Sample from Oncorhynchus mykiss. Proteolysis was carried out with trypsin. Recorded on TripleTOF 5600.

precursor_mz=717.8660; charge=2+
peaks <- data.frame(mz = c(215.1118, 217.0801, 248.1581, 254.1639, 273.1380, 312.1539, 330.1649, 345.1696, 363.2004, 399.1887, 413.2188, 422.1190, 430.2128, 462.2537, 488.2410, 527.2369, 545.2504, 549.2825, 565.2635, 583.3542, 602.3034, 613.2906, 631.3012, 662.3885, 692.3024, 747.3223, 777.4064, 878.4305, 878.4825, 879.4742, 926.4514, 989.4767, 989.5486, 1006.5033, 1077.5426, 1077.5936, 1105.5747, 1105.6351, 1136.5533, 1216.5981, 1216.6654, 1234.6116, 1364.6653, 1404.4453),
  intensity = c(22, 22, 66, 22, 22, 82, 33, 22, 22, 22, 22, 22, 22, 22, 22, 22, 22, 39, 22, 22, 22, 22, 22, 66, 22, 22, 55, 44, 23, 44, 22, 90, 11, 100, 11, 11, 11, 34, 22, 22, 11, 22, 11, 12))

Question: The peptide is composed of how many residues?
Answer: Number of residues: 13.

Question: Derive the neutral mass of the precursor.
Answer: It comes to 1433.717 Da, via (m/z − 1.00728) × 2.

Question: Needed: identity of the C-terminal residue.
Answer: Lysine, K.

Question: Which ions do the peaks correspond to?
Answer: 248.1581 (y_2); 462.2537 (y_4); 549.2825 (y_5); 777.4064 (y_7); 878.4305 (y_8); 1006.5033 (y_9); 1105.5747 (y_10); 1234.6116 (y_11); 330.1649 (b_3); 989.4767 (y_9-17); 1216.5981 (y_11-18); 312.1539 (b_3-18); 217.0801 (int. SE)

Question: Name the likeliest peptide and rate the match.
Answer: LSEVQTDISVDTK
Match probability: 0.99

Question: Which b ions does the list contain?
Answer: b3.

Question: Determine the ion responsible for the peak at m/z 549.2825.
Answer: For m/z 549.2825, the assignment is y_5: the last 5 residues (SVDTK), charge 1+.

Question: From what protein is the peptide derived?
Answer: Twinfilin-1 (A0A8C7PM37), residues 204 to 216; the same sequence is also encoded elsewhere (other genes: 8).